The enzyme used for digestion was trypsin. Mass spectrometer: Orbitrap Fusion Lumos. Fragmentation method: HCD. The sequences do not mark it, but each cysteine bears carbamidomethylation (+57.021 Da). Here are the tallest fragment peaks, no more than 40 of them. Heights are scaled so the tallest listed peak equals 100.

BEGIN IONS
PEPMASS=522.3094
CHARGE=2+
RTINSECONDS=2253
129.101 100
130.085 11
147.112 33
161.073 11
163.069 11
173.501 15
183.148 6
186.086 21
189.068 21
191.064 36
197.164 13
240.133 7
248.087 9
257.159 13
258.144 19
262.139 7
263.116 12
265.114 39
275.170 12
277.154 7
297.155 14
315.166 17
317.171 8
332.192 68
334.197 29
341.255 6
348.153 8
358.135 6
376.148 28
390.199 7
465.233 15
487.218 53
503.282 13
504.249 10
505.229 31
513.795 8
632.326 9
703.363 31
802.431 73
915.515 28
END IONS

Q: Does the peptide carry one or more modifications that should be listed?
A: The answer is no.

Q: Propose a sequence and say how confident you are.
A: KIVAELQDK
ID confidence: very high, 99%

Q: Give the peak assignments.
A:
  147.112 y1+
  262.139 y2+
  390.199 y3+
  503.282 y4+
  632.326 y5+
  703.363 y6+
  802.431 y7+
  915.515 y8+
  341.255 b3+
  129.101 y1-H2O+
  130.085 y1-NH3+
  513.795 parent-NH3++

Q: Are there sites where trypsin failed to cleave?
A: The number of missed sites is 1: after K1.

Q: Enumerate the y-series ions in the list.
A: y1, y2, y3, y4, y5, y6, y7 and y8.